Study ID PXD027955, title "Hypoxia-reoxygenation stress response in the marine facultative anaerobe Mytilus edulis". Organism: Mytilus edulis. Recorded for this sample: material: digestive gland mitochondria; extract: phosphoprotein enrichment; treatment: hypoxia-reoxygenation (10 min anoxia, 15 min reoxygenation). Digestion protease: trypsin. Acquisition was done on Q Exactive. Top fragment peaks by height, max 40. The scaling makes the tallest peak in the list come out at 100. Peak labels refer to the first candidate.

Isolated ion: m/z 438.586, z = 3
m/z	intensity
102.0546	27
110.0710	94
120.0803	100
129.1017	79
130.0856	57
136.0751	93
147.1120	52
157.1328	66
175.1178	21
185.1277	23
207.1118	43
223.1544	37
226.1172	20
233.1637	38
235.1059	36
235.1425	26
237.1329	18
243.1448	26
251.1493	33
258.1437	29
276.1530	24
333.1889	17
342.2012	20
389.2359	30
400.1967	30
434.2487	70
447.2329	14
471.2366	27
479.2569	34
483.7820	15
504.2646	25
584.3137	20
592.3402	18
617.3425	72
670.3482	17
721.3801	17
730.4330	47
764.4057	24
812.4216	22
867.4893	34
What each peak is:
147.1120: y1
276.1530: y2
389.2359: y3
504.2646: y4
617.3425: y5
730.4330: y6
867.4893: y7
434.2487: y7 2+
483.7820: y8 2+
185.1277: b2
584.3137: b5
129.1017: y1-H2O
130.0856: y1-NH3
258.1437: y2-H2O
157.1328: a2
207.1118: internal AY-CO
223.1544: internal HI-CO
235.1059: internal AY
237.1329: internal VH
251.1493: internal HI
342.2012: internal ILD
400.1967: internal YVH
479.2569: internal HILD
102.0546: imm. E
110.0710: imm. H
136.0751: imm. Y
Proposed peptides:
1) LAYVHILDLEK, 0.99
Molecular formula: C62H100N14O17 | Calculated monoisotopic mass: 1312.7391 Da | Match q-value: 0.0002 | Source protein: ALKBH7 (MEDL_17029, A0A8S3R5Y7) | Residues the ladder does not order: L1-A2